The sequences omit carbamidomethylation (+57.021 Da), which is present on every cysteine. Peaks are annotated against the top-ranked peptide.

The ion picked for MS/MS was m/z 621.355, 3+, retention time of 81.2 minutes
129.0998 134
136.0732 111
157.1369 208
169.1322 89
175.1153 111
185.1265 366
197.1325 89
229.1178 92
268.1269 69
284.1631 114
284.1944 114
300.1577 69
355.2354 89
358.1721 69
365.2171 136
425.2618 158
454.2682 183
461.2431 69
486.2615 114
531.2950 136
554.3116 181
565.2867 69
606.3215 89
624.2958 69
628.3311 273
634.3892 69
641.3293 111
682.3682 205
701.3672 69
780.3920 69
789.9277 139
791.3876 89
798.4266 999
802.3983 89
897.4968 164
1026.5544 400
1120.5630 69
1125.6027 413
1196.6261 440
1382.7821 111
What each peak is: y3 +LHR (425.2618) | y4 +E (554.3116) | y5 +F (701.3672) | y6 +P (798.4266) | y7 +V (897.4968) | y8 +E (1026.5544) | y9 +V (1125.6027) | y10 +A (1196.6261) | y14²⁺ (789.9277) | b2 +AL (185.1265) | b3 +V (284.1944) | int(VE) (229.1178) | int(PVSVA) (454.2682)
Leading candidate: ALVPVSVAVEVPFELHR 99%
Mods: none
Calculated mass: 1861.0462 Da

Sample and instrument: Origin (species): Cyprinus carpio. The sample: material: skin mucus; treatment: Ichthyophthirius multifiliis exposure by cohabitation; time: 9 days post-exposure; group: exposed 9 days. Digestion enzyme: trypsin. Measurements were performed with TripleTOF 5600 as the instrument.